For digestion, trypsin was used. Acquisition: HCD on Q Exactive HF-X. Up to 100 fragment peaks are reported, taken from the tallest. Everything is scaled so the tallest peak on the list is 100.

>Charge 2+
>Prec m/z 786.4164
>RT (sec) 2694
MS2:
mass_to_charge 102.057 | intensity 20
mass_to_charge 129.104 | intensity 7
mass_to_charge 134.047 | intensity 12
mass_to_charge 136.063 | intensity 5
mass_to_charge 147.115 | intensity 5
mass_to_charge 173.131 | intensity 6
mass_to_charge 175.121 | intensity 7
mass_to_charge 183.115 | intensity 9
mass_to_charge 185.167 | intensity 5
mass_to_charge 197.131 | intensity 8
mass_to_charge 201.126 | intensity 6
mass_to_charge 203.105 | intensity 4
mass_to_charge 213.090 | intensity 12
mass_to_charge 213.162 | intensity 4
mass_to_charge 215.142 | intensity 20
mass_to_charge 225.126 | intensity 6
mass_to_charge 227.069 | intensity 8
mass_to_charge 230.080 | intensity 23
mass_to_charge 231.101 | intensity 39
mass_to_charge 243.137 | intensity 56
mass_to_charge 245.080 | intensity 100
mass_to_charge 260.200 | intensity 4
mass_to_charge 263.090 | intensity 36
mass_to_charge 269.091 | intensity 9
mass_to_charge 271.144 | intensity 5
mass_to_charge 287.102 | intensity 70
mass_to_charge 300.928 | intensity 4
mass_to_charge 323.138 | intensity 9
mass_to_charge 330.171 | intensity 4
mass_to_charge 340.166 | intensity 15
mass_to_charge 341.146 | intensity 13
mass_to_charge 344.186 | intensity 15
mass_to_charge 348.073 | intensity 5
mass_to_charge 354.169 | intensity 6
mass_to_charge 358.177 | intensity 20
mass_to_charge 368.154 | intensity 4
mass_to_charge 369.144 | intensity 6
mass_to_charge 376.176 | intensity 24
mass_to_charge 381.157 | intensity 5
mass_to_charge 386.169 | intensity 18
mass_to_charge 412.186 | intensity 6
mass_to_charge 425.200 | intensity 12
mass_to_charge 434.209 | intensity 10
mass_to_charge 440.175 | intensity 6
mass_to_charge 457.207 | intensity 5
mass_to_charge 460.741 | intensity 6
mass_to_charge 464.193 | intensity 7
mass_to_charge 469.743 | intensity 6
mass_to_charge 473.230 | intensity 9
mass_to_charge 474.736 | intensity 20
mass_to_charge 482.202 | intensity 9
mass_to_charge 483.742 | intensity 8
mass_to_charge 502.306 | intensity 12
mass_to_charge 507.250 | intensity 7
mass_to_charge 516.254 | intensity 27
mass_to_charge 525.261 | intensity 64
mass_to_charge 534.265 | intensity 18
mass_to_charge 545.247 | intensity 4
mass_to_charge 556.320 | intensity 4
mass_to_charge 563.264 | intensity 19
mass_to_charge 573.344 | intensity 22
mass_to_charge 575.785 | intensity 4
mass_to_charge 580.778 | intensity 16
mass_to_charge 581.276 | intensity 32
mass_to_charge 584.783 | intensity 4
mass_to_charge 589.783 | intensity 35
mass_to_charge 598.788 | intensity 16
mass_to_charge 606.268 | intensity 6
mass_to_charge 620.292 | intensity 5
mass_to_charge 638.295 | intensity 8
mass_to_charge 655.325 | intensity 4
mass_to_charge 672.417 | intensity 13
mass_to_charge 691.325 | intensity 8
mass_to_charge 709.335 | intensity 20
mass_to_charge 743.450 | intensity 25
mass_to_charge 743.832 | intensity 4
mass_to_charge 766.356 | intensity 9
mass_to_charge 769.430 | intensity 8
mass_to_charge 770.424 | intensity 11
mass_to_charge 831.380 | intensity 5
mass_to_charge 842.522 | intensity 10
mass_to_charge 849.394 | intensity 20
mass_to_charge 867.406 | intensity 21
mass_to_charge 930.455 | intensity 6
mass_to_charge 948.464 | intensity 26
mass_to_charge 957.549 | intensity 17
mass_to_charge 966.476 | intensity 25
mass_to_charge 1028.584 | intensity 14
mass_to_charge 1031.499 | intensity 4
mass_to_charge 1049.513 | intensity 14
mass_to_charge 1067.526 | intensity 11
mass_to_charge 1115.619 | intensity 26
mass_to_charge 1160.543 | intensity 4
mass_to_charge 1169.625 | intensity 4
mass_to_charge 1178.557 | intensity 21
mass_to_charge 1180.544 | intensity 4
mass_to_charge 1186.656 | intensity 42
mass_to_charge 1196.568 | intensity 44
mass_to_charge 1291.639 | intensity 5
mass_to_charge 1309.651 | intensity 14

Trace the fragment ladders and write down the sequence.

The 2+ precursor ion, m/z 786.4164, has neutral mass 1570.818 Da.

y series read C-terminus first; origin at water plus a proton (19.018):
y1 147.115: +128.097 = K
y2 260.200: +113.085 = L/I
y4 502.306: +242.106 = a gap (could be N + Q, in either order)
y5 573.344: +71.038 = A
y6 672.417: +99.073 = V
y7 743.450: +71.033 = A
y8 842.522: +99.072 = V
y9 957.549: +115.027 = D
y10 1028.584: +71.035 = A
y11 1115.619: +87.035 = S
y12 1186.656: +71.037 = A
Final y -> MH+: 385.17 = a gap that this step does not resolve

b series (read from the N-terminus; start 1.007, a proton):
b2 230.080: +229.073 = a gap (could be D + N, in either order)
b3 287.102: +57.022 = G
b4 386.169: +99.067 = V
b5 457.207: +71.038 = A

The steps fix [229.073]GVASADVAVA[242.106]LK, where a mass stands for residues that they leave open. L stands for leucine or isoleucine, which have the same mass.

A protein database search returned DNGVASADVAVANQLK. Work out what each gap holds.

229.073 = DN (calculated 229.070)
242.106 = NQ (calculated 242.102)
The whole peptide comes to 1570.795 Da, against 1570.818 measured.

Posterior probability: 99%
What each peak is: 147.115 y1, 260.200 y2, 502.306 y4, 573.344 y5, 672.417 y6, 743.450 y7, 842.522 y8, 957.549 y9, 1028.584 y10, 1115.619 y11, 1186.656 y12, 230.080 b2, 287.102 b3, 386.169 b4, 457.207 b5, 129.104 y1-H2O, 556.320 y5-NH3, 1169.625 y12-NH3, 269.091 b3-H2O, 369.144 b4-NH3, 358.177 a4, 271.144 int. NGV
Likely interfering peptide: EGGHTVGAGTVTEIED, 2+, precursor 786.37. Ions: 134.047 y1, 263.090 y2, 376.176 y3, 381.157 b4, 482.202 b5, 581.276 b6, 606.268 y5, 638.295 b7, 709.335 b8, 766.356 b9, 867.406 b10, 966.476 b11, 1067.526 b12, 1196.568 b13, 1309.651 b14